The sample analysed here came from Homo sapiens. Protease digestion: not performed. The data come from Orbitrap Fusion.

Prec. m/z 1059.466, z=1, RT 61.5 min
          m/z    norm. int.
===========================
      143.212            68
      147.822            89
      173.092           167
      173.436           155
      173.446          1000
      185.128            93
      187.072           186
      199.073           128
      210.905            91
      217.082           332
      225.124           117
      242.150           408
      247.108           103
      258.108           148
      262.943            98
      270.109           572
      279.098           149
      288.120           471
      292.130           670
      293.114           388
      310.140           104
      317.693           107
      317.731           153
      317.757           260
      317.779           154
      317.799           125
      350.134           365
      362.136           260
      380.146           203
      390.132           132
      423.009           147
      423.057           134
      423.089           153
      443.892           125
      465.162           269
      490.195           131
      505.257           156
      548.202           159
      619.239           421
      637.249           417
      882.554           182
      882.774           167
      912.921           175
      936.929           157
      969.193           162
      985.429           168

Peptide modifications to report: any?
No, none to report.

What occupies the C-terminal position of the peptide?
That is tyrosine (Y).

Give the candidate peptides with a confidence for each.
GEYDTALQY, secure

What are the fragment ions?
b2 = 187.072, int. DTA-H2O = 270.109, int. DTA = 288.120, y2-H2O = 292.130, y2 = 310.140, b3 = 350.134, int. YDT-H2O = 362.136, int. YDT = 380.146, b4 = 465.162, b5-H2O = 548.202, b6-H2O = 619.239, b6 = 637.249

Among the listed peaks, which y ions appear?
y2.

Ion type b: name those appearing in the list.
b2, b3, b4 and b6.